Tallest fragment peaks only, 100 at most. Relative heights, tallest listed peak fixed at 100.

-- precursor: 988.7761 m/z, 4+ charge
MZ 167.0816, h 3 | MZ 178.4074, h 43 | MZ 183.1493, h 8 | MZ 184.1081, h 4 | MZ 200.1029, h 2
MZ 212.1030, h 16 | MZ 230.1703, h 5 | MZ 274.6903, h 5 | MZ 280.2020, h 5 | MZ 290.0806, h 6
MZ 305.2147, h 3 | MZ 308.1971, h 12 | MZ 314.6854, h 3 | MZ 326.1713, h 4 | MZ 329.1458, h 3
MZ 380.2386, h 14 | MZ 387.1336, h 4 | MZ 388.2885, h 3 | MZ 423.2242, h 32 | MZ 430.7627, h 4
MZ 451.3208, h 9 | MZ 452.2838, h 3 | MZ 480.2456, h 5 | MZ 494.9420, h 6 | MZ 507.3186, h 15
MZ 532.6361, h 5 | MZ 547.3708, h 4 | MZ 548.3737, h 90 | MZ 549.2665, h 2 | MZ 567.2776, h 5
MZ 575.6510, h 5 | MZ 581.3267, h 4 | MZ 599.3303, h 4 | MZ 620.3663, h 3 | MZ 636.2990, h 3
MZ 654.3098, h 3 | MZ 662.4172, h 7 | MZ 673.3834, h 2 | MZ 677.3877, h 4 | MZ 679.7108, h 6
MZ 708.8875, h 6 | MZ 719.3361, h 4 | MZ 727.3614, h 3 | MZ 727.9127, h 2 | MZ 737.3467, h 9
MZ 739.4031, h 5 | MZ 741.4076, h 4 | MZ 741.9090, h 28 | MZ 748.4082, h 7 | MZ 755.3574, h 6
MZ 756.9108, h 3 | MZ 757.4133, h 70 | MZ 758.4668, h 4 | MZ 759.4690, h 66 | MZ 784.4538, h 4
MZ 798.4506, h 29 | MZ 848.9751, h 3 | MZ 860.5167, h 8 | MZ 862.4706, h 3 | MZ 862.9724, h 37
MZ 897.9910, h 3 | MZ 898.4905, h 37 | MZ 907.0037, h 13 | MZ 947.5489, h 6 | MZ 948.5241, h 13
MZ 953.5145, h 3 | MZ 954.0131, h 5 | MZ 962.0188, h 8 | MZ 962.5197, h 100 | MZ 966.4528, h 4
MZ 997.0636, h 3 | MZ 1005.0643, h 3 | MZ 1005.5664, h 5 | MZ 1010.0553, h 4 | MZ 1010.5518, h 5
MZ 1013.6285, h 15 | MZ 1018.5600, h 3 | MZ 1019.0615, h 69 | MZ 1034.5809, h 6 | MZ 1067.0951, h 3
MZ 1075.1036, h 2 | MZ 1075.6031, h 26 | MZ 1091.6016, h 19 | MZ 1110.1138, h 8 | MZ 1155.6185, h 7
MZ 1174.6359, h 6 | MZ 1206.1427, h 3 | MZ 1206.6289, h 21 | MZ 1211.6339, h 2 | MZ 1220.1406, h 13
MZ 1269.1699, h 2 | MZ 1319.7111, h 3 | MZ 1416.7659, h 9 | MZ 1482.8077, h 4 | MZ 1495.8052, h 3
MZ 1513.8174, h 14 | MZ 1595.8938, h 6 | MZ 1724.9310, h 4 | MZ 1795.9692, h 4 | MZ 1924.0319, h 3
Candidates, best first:
* [TMTpro]-FEK[TMTpro]PENEIEAQLIC[Carbamidomethyl]EPPIN[Deamidated]GSSTPNPK[TMTpro] (0.99)
PTMs: a TMTpro tag on the N-terminus, a TMTpro tag on K3, carbamidomethylation on C14, deamidation on N19 and a TMTpro tag on K27
Error: -0.1 ppm
Share of listed intensity explained: 79%
Bond coverage: 25 of 26
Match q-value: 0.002
Protein: Protein NEDD1 (NEDD1, Q8NHV4)
Residues: 528-554
Taxon: Homo sapiens
Observed mass: 3951.075 Da
Residues the ladder does not order: P4-E5
Fragment matches: 962.5197 b(11)²⁺ | 548.3737 y(2) | 757.4133 y(12)²⁺ | 1019.0615 b(12)²⁺ | 759.4690 y(4) | 862.9724 b(9)²⁺ | 898.4905 b(10)²⁺ | 423.2242 PPIN[Deamidated] internal | 798.4506 b(8)²⁺ | 741.9090 b(7)²⁺ | 1075.6031 b(13)²⁺ | 1206.6289 y(9) | 1091.6016 y(8) | 212.1030 PN internal | 507.3186 b(3)²⁺ | 1013.6285 b(3) | 1513.8174 y(12) | 380.2386 y(4)²⁺ | 1220.1406 b(15)²⁺ | 308.1971 PPI internal | 451.3208 y(1) | 1416.7659 y(11) | 860.5167 y(5) | 1155.6185 b(14)²⁺ | 662.4172 y(3) | 748.4082 y(12)-H2O²⁺ | 708.8875 y(11)²⁺ | 947.5489 y(6) | 290.0806 C[Carbamidomethyl]E internal | 1034.5809 y(7) | 1595.8938 b(8) | 1010.5518 b(12)-NH3²⁺ | 274.6903 y(2)²⁺ | 567.2776 PPIN[Deamidated]GS internal | 480.2456 PPIN[Deamidated]G internal | 954.0131 b(11)-NH3²⁺ | 430.7627 y(5)²⁺ | 387.1336 C[Carbamidomethyl]EP internal | 677.3877 b(6)²⁺ | 184.1081 PN-CO internal | 326.1713 PIN[Deamidated] internal | 1795.9692 b(10) | 581.3267 b(2) | 1482.8077 b(7) | 1010.0553 b(12)-H2O²⁺ | 1724.9310 b(9) | 953.5145 b(11)-H2O²⁺ | 305.2147 intact tag | 1924.0319 b(11) | 452.2838 b(1) | 1319.7111 y(10) | 620.3663 b(5)²⁺ | 1067.0951 b(13)-NH3²⁺ | 1495.8052 y(12)-H2O | 329.1458 EAQ internal | 1211.6339 b(15)-NH3²⁺ | 200.1029 AQ internal

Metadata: Material from Homo sapiens was analysed. Sample conditions: strain: HCT116; material: cell lysate; extract: soluble fraction after 48-58 °C heat gradient; multiplexed treatments: water control, O-acetyl-ADP-ribose, ADP-ribose, nicotinamide, NAD, AMP (1 mM each). Peptides were generated by digestion with trypsin. Note that the data were acquired on Orbitrap Fusion Lumos with HCD fragmentation.